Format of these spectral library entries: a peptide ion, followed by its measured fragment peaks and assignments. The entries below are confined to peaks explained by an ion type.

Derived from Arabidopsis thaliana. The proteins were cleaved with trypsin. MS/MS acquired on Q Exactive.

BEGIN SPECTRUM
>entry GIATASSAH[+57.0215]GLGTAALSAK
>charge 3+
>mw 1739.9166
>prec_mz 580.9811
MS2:
1) 489.308	45 (y5)
2) 541.807	148 (y11++)
3) 574.975	78 (precursor-H2O+++)
4) 577.329	82 (y12++)
5) 620.837	86 (y13++)
6) 664.351	477 (y14++)
7) 690.867	66 (y15-H2O++)
8) 699.874	596 (y15++)
9) 718.414	105 (y8)
10) 741.397	253 (y16-H2O++)
11) 750.394	751 (y16++)
12) 776.918	289 (y17-H2O++)
13) 785.917	1000 (y17++)
14) 831.494	57 (y9)
15) 853.421	59 (b9)
16) 888.521	238 (y10)
17) 910.443	69 (b10)
18) 1082.575	198 (y11)
END SPECTRUM
Match confidence: 90%